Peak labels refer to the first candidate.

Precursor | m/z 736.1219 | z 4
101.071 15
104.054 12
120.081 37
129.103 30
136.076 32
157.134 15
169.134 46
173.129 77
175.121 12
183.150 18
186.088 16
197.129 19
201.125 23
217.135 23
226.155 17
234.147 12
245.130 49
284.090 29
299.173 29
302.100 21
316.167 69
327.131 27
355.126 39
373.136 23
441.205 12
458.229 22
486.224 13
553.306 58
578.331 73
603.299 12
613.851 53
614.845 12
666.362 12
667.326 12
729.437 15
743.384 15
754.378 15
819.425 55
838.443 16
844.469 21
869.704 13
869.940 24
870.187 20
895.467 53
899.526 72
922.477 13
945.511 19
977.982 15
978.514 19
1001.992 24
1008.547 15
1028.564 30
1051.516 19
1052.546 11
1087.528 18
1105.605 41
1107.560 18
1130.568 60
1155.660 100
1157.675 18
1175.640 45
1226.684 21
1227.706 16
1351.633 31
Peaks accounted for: 175.121 is y1 +R, 666.362 is y5, 838.443 is y7 +TA, 895.467 is y8 +G, 1008.547 is y9 +L, 1105.605 is y10 +P, 553.306 is y10²⁺, 977.982 is y18²⁺, 1051.516 is y19²⁺ +F, 1130.568 is y21²⁺ +SA, 819.425 is y23³⁺ +PV, 302.100 is b3 +EGD, 373.136 is b4 +A, 486.224 is b5 +L, 754.378 is y14-H2O²⁺, 284.090 is b3-H2O, 355.126 is b4-H2O, 458.229 is a5, 120.081 is immonium F, 136.076 is immonium Y
Top hit: EGDALPVSAFSGREDGTFPLGTAAYEKR, probability 90%
Mods: none | Mass error: +11.3 ppm | Share of listed intensity explained: 32% | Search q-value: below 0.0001 | Species: Acididesulfobacillus acetoxydans | Measured neutral mass: 2940.458 Da | Residues whose order the peaks leave open: E1-D3, P6-V7, S8-A9, S11-F18, T22-A23, A24-K27

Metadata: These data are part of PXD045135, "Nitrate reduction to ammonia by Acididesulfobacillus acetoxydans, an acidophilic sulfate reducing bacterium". Organism of origin: Acididesulfobacillus acetoxydans. For digestion, trypsin was used. Fragment spectra were generated by HCD and measured on Orbitrap Exploris 480.